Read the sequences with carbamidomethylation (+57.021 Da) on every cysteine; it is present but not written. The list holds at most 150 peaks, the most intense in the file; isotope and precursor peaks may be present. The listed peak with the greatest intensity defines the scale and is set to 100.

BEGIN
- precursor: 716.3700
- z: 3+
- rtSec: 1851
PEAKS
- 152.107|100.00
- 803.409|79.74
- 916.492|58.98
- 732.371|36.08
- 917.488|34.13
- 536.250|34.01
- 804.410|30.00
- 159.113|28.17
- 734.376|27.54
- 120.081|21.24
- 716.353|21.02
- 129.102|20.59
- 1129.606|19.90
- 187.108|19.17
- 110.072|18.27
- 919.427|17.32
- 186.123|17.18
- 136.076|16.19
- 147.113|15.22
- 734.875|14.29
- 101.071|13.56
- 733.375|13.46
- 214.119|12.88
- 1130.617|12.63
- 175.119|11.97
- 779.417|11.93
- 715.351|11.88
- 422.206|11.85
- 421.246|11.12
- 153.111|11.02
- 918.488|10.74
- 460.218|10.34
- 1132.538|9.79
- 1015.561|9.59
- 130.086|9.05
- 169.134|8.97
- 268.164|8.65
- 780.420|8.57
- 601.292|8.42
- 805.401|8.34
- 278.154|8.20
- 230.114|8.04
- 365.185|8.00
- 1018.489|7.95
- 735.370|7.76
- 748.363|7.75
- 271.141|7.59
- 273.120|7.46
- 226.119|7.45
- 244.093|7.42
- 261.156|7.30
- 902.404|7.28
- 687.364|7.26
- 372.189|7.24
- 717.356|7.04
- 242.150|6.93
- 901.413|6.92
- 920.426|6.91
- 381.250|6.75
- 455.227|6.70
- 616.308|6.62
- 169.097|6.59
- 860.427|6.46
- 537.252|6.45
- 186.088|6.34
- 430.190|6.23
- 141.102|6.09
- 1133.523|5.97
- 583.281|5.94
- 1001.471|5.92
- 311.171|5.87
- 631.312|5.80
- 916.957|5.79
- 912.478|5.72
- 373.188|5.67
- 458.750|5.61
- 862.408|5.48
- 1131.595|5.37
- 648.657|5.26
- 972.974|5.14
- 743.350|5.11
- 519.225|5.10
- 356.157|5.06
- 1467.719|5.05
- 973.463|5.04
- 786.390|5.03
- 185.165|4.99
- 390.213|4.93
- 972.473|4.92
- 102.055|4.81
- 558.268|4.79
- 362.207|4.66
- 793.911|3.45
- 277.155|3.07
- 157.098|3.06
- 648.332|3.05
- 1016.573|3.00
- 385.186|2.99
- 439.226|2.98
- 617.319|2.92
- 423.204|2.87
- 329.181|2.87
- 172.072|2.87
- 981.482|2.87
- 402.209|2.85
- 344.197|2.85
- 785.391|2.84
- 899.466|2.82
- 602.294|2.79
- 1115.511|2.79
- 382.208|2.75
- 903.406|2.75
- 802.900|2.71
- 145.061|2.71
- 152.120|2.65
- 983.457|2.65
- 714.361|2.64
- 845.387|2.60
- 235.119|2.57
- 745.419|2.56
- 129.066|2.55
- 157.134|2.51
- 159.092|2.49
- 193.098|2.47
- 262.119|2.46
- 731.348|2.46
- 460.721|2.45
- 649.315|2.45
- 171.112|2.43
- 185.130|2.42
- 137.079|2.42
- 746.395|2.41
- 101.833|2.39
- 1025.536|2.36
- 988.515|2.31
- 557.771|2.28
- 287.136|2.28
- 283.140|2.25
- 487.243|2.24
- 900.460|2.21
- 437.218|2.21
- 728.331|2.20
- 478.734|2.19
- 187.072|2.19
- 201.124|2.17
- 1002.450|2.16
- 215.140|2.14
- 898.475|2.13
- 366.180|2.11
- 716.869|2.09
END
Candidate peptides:
  VSGQTQFNGVNVLAK[+68.0262]NGSMK (confidence 99%)
PTMs: crotonylation on K15; Molecular formula: C92H151N27O30S; Calculated mass: 2146.0841 Da; Mass error: +1.9 ppm; Intensity explained: 58%; Cleavages seen: 16 of 19; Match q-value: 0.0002; Protein: Flagellin (fliC, P04949); Location: 126-145; Species: Escherichia coli; Observed mass: 2146.088 Da; Order not shown by the fragments: V1-S2, G3-Q4, T5-Q6
Annotation: 147.113 y1; 278.154 y2; 365.185 y3; 422.206 y4; 536.250 y5; 732.371 y6; 803.409 y7; 402.209 y7²⁺; 916.492 y8; 458.750 y8²⁺; 1015.561 y9; 1129.606 y10; 187.108 b2; 372.189 b4; 601.292 b6; 748.363 b7; 862.408 b8; 919.427 b9; 1018.489 b10; 1132.538 b11; 129.102 y1-H2O; 130.086 y1-NH3; 519.225 y5-NH3; 714.361 y6-H2O; 785.391 y7-H2O; 898.475 y8-H2O; 899.466 y8-NH3; 169.097 b2-H2O; 226.119 b3-H2O; 455.227 b5-H2O; 583.281 b6-H2O; 845.387 b8-NH3; 901.413 b9-H2O; 902.404 b9-NH3; 1001.471 b10-NH3; 1115.511 b11-NH3; 159.113 a2; 145.061 int SG; 157.098 int GV; 157.134 int LA-CO; 172.072 int NG; 185.130 int LA; 186.088 int GQ; 186.123 int VN-CO; 214.119 int VN; 230.114 int QT; 262.119 int FN; 268.164 int AK[+68.0262]; 271.141 int NGV; 273.120 int SGQ; 287.136 int GQT; 311.171 int K[+68.0262]N; 381.250 int LAK[+68.0262]; 382.208 int AK[+68.0262]N; 385.186 int NGVN; 101.071 immonium Q; 120.081 immonium F; 537.252 y5 13C; 602.294 b6 13C; 733.375 y6 13C; 804.410 y7 13C; 903.406 b9-NH3 13C; 917.488 y8 13C; 918.488 y8 13C2; 920.426 b9 13C; 1016.573 y9 13C; 1130.617 y10 13C

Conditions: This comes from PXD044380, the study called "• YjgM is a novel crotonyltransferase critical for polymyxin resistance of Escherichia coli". The sample was taken from Escherichia coli. Experimental condition: material: whole-cell protein; genotype: wild type; extract: crotonyl-lysine peptide enrichment. Proteolytic enzyme: trypsin. Instrument: Q Exactive (fragmentation by HCD).